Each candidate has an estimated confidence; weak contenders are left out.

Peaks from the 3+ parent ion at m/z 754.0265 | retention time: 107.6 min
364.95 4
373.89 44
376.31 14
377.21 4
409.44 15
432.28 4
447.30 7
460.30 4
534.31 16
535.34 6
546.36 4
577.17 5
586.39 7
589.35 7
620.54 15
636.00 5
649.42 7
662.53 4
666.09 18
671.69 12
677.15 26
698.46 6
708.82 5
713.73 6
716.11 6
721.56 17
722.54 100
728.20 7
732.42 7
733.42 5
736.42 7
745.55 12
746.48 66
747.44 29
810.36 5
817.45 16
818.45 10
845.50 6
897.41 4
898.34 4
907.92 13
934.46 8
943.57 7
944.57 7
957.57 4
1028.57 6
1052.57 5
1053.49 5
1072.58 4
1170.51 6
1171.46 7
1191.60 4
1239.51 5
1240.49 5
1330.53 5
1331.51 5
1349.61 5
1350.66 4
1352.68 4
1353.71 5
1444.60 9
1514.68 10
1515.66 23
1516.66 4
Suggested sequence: [Acetyl]-MEC[Carbamidomethyl]PHLSSSVC[Carbamidomethyl]IAPDSAK[TMT6plex]
Confidence in the match: very strong, 99%
PTMs: acetylation on the N-terminus, carbamidomethylation on C3, carbamidomethylation on C11 and a TMT 6/10/11-plex tag on K18
Formula: C91[13C]4H155N24[15N]O32S3
Theoretical neutral mass: 2259.0537 Da
Bonds covered: 10 of 17
From protein: Ubiquitin carboxyl-terminal hydrolase 3 (USP3, Q9Y6I4)
Residues: 1-18
Taxon: Homo sapiens
Peak assignments: 373.89: y5++, 376.31: y1, 377.21: y1 isotope, 409.44: y6++, 447.30: y2, 534.31: y3, 535.34: y3 isotope, 649.42: y4, 666.09: b11++, 722.54: b12++, 746.48: y5, 747.44: y5 isotope, 810.36: b6, 817.45: y6, 818.45: y6 isotope, 897.41: b7, 1072.58: y8-H2O, 1170.51: b10, 1330.53: b11, 1514.68: b13

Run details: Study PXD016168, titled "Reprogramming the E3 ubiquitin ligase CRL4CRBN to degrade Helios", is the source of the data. Taxon: Homo sapiens. Recorded for this sample: run type: fraction series; strain: Jurkat; material: cells; health: T-cell acute lymphoblastic leukemia cell line; time: 4 hours; tmt channels: vehicle (DMSO) x3, ALV1 1 µM, ALV2 1 µM; fraction: 7. Digestion was done with trypsin. Which instrument and fragmentation? Orbitrap Fusion Lumos and CID. MS2 resolution: low (0.5 m/z tolerance).